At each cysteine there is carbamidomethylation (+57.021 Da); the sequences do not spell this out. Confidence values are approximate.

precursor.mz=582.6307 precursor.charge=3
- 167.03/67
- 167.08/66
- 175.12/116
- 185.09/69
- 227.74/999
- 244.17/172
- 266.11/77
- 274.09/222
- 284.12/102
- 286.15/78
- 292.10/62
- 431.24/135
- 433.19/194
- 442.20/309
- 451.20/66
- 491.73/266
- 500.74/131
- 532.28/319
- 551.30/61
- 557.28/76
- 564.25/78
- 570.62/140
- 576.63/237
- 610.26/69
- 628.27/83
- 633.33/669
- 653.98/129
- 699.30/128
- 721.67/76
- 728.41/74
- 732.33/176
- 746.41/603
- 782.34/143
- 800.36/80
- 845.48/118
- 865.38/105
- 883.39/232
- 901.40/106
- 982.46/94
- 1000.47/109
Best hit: SASHSSAATTVLTTQQR [almost certain]
Modified residues: none
Chemical formula: C70H120N24O28
Precursor mass error: -0.1 ppm
Matched intensity: 61%
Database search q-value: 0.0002
Observed mass: 1744.870 Da
Annotated peaks: 633.33 = y5; 746.41 = y6; 532.28 = y4; 442.20 = b10-H2O 2+; 491.73 = b11-H2O 2+; 576.63 = precursor-H2O 3+; 883.39 = b10-H2O; 782.34 = b9-H2O; 431.24 = y3; 500.74 = b11 2+; 699.30 = b8; 845.48 = y7; 175.12 = y1; 1000.47 = b11; 901.40 = b10; 982.46 = b11-H2O; 628.27 = b7; 800.36 = b9; 286.15 = y2-NH3; 557.28 = b12 2+; 728.41 = y6-H2O; 610.26 = b7-H2O; 451.20 = b10 2+; 551.30 = y10-NH3 2+

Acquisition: The protease here was trypsin. Precursor fragmentation: HCD.